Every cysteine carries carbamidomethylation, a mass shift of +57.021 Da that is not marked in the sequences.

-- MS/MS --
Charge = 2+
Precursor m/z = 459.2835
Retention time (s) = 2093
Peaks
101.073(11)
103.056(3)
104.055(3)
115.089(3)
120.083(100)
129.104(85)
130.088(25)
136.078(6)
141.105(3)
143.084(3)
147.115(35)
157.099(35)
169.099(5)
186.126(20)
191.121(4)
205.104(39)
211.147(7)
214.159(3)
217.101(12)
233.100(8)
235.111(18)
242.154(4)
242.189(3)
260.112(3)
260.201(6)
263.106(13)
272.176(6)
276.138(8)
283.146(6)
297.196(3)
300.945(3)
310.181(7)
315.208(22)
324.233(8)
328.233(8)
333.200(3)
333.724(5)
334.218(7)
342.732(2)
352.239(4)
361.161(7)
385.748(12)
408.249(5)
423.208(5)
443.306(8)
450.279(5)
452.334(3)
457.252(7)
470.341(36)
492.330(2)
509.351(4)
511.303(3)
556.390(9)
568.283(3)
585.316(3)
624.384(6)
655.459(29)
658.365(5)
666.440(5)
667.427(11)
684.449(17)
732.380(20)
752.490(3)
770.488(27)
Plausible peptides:
1. FDGKPLLK: 99%
Mods: none
Molecular formula: C44H72N10O11
Intensity explained: 56%
Bonds covered: 5 of 7
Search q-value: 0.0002
Order not fixed by the main ion series: G3-K4, P5-L6
Ion assignments: 147.12 [y1+ +K], 260.20 [y2+ +L], 470.34 [y4+ +PL], 655.46 [y6+ +GK], 328.23 [y6++], 770.49 [y7+ +D], 385.75 [y7++], 263.11 [b2+ +FD], 658.37 [b6+], 129.10 [y1-H2O+], 130.09 [y1-NH3+], 242.19 [y2-H2O+], 235.11 [a2+], 450.28 [precursor-H2O++], 186.13 [internal-GK], 211.15 [internal-PL], 324.23 [internal-PLL], 120.08 [imm. F]

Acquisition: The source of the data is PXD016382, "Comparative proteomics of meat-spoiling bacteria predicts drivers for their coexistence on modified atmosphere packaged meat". enzyme=trypsin. Note that the data were acquired on Q Exactive HF-X with HCD fragmentation.